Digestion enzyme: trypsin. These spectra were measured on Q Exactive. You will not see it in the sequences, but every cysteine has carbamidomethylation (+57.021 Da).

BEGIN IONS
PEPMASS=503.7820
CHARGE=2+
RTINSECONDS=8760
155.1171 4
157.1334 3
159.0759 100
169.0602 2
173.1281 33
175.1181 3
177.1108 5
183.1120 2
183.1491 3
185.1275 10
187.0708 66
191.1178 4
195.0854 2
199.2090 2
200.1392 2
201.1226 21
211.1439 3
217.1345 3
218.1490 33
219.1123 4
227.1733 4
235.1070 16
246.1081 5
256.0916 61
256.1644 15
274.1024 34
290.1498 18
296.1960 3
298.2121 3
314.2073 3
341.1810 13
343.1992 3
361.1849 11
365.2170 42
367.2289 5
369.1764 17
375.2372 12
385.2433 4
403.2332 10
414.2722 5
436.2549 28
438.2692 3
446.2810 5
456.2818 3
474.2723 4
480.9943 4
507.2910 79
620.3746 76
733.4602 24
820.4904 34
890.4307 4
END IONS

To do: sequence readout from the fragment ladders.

The precursor, m/z 503.7820 with charge state 2+, has neutral mass 1005.549 Da.

The y ladder begins at 19.018 (water plus a proton) and is read from the C-terminus:
y2 218.1490: +199.1312 = possibly A + K
y3 365.2170: +147.0680 = F
y4 436.2549: +71.0379 = A
y5 507.2910: +71.0361 = A
y6 620.3746: +113.0836 = L/I
y7 733.4602: +113.0856 = L/I
y8 820.4904: +87.0302 = S
From the last y ion to the whole peptide (MH+): 186.07 = possibly W, or A + D, or E + G

b-ion ladder, read starting at the N-terminus, from a single proton (1.007):
b(n) 187.0708: +186.0635 = possibly W, or A + D, or E + G
b(n) 274.1024: +87.0316 = S

Combined: [186.0635 Da]SLLAAF[199.1312 Da]. These steps give only the mass of each gap. L is written for L/I.

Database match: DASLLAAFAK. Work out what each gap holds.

DA accounts for the 186.0635 gap (calc. 186.064).
AK accounts for the 199.1312 gap (calc. 199.132).
Total: 1005.549 Da calculated, 1005.549 Da from the precursor.

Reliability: 99%
Peak annotations: 157.1334 -> LA-28 internal, 159.0759 -> a2, 169.0602 -> b2-18, 185.1275 -> LA internal, 187.0708 -> b2, 191.1178 -> AF-28 internal, 200.1392 -> y2-18, 201.1226 -> y2-17, 218.1490 -> y2, 219.1123 -> AF internal, 227.1733 -> LL internal, 246.1081 -> a3, 256.0916 -> b3-18, 256.1644 -> LAA internal, 274.1024 -> b3, 290.1498 -> AAF internal, 296.1960 -> SLL-18 internal, 298.2121 -> LLA internal, 314.2073 -> SLL internal, 361.1849 -> AAFA internal, 365.2170 -> y3, 367.2289 -> y7(2+), 369.1764 -> b4-18, 385.2433 -> ASLL internal, 403.2332 -> LAAF internal, 436.2549 -> y4, 507.2910 -> y5, 620.3746 -> y6, 733.4602 -> y7, 820.4904 -> y8